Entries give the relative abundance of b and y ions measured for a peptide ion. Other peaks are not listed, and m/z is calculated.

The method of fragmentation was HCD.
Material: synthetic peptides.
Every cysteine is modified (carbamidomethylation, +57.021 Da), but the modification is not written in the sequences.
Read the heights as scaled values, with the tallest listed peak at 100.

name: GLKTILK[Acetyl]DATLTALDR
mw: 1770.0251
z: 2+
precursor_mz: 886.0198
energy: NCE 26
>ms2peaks
1258.700 100 "y11"
1145.616 91 "y10"
975.511 80 "y9"
800.967 62 "y14 2+"
1472.832 58 "y13"
1371.784 47 "y12"
860.484 44 "y8"
575.315 20 "y5"
474.267 19 "y4"
626.424 19 "b6"
513.340 18 "b5"
1196.725 14 "b11"
175.119 13 "y1"
299.208 11 "b3"
//

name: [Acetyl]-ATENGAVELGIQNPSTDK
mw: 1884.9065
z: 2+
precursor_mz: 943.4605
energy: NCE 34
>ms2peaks
547.272 100 "y5"
959.479 66 "y9"
1201.606 40 "y11"
661.315 38 "y6"
1072.563 32 "y10"
344.145 25 "b3"
789.374 22 "y7"
1300.674 20 "y12"
147.113 16 "y1"
215.103 15 "b2"
363.187 14 "y3"
515.210 14 "b5"
902.458 14 "y8"
262.140 10 "y2"
1371.711 10 "y13"
586.247 8 "b6"
450.219 7 "y4"
//

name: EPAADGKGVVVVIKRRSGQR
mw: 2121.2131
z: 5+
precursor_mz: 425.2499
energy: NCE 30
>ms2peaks
485.307 100 "y13 3+"
585.355 40 "y16 3+"
547.013 35 "y15 3+"
433.277 26 "y11 3+"
400.255 14 "y10 3+"
609.034 12 "y17 3+"
649.412 11 "y11 2+"
466.300 9 "y12 3+"
727.457 9 "y13 2+"
528.006 8 "y14 3+"
599.878 5 "y10 2+"
175.119 4 "y1"
367.232 4 "y9 3+"
550.344 3 "y9 2+"
500.810 2 "y8 2+"
//

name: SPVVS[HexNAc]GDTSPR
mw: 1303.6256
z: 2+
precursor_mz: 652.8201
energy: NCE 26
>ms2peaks
284.160 100 "b3"
632.300 86 "y6"
383.229 75 "b4"
922.411 72 "y7"
460.251 47 "y4"
1021.480 31 "y8"
185.092 27 "b2"
1120.548 9 "y9"
272.172 7 "y2"
359.204 4 "y3"
575.278 4 "y5"
673.340 2 "b5"
//